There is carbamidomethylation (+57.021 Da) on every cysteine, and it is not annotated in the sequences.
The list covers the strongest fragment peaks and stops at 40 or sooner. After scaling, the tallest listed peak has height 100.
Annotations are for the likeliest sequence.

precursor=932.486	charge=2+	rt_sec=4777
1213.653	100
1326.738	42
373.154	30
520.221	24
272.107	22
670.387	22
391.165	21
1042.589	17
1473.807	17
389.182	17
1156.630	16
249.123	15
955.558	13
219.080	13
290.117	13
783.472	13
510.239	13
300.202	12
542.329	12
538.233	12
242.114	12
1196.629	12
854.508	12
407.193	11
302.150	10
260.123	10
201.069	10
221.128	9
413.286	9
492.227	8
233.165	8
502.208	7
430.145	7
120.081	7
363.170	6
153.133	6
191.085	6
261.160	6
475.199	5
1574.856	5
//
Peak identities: 153.133 [y1], 300.202 [y2], 413.286 [y3], 542.329 [y4], 670.387 [y5], 783.472 [y6], 854.508 [y7], 955.558 [y8], 1042.589 [y9], 1156.630 [y10], 1213.653 [y11], 1326.738 [y12], 1473.807 [y13], 1574.856 [y14], 219.080 [b2], 290.117 [b3], 391.165 [b4], 538.233 [b5], 1196.629 [y11-NH3], 201.069 [b2-H2O], 272.107 [b3-H2O], 373.154 [b4-H2O], 520.221 [b5-H2O], 191.085 [a2], 363.170 [a4], 510.239 [a5], 221.128 [int TF-CO], 233.165 [int FI-CO], 242.114 [int SAT-H2O], 249.123 [int TF], 260.123 [int SAT], 261.160 [int FI], 407.193 [int SATF], 120.081 [F immonium]
Sequence: MSATFIGNSTAIQELFK(+6.02) (prob. 0.99)
Molecular formula: C77[13C]6H132N20O26S
Bonds covered: 15 of 16
Observed mass: 1862.957 Da
Residues whose order the peaks leave open: M1-S2

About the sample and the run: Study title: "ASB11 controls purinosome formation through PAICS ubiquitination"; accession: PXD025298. Sample origin: Homo sapiens. Conditions of this sample: material: kidney cells; treatment: proteasome inhibitor MG132; dose: 1 mM; time: 16 hours; medium: SILAC DMEM with 10% dialyzed fetal bovine serum; extract: K-ε-GG ubiquitin remnant peptide enrichment; method: SILAC (heavy Arg10/Lys6 vs light), Orbitrap Elite; silac mix: ASB11 overexpression (heavy) vs empty vector (light). Peptides were generated by digestion with trypsin. MS2 fragmentation method: HCD.